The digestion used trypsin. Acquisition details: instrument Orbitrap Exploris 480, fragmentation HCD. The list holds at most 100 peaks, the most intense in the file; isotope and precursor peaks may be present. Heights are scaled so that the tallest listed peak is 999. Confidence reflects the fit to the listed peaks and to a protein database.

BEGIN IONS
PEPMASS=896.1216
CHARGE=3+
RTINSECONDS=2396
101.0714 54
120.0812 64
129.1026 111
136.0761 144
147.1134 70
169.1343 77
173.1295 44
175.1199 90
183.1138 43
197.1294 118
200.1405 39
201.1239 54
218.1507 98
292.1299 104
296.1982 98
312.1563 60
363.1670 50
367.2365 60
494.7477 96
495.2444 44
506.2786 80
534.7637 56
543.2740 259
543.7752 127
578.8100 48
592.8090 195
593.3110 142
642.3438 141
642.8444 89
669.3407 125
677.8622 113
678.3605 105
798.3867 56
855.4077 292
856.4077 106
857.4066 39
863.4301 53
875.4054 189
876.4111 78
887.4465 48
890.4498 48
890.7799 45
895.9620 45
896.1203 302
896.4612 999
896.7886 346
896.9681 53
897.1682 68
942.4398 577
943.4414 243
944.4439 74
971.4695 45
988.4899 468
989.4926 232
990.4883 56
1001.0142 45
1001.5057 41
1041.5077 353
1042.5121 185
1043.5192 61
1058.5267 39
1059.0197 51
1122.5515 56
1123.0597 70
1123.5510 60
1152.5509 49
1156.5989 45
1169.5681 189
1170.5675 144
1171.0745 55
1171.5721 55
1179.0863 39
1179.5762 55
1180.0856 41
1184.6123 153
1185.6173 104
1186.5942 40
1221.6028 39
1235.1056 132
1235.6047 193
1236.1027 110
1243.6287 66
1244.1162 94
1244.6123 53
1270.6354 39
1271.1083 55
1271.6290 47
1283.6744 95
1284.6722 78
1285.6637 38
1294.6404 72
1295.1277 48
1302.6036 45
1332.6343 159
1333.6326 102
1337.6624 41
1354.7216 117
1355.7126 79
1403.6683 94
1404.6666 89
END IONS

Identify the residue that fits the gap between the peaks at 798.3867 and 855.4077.
Observed 57.0210, residue mass 57.0215, matched to glycine (G).

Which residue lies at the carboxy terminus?
It is arginine (R).

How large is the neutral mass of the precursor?
2685.343 Da [(m/z − 1.00728) × 3].

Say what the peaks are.
- y1 +R, 175.1199
- y4 +SMI, 506.2786
- y5 +Y, 669.3407
- y6 +E, 798.3867
- y7 +G, 855.4077
- y8 +S, 942.4398
- y9 +V, 1041.5077
- y10 +Q, 1169.5681
- y11 +Y, 1332.6343
- y12 +A, 1403.6683
- b7, 875.4054
- b8 +L, 988.4899
- b8^2+, 494.7477
- b9^2+ +P, 543.2740
- b10 +V, 1184.6123
- b10^2+, 592.8090
- b11 +V, 1283.6744
- b11^2+, 642.3438
- b12 +A, 1354.7216
- b12^2+, 677.8622
- y10-NH3, 1152.5509
- y22-H2O^2+, 1270.6354
- b8-NH3, 971.4695
- b9-NH3^2+, 534.7637
- a1, 101.0714
- a2, 200.1405
- p-NH3^3+, 890.4498
- p^3+, 896.1203
- int PV-CO, 169.1343
- int PV, 197.1294
- int YQ, 292.1299
- int PVV, 296.1982
- int AYQ, 363.1670
- int PVVA, 367.2365
- immonium F, 120.0812
- immonium Y, 136.0761
- b9^2+ iso1, 543.7752
- b10^2+ iso1, 593.3110
- b11^2+ iso1, 642.8444
- b12^2+ iso1, 678.3605
- y7 iso1, 856.4077
- y7 iso2, 857.4066
- b7 iso1, 876.4111
- p-NH3^3+ iso1, 890.7799
- y8 iso1, 943.4414
- y8 iso2, 944.4439
- b8 iso1, 989.4926
- b8 iso2, 990.4883
- y9 iso1, 1042.5121
- y9 iso2, 1043.5192
- y10 iso1, 1170.5675
- y10 iso2, 1171.5721
- b10 iso1, 1185.6173
- b11 iso1, 1284.6722
- y11 iso1, 1333.6326
- y12 iso1, 1404.6666

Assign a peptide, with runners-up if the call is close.
QVRDNFDLPVVAYQVSGEYSMIR (prob. 99%)

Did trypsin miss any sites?
n = 1; after R3.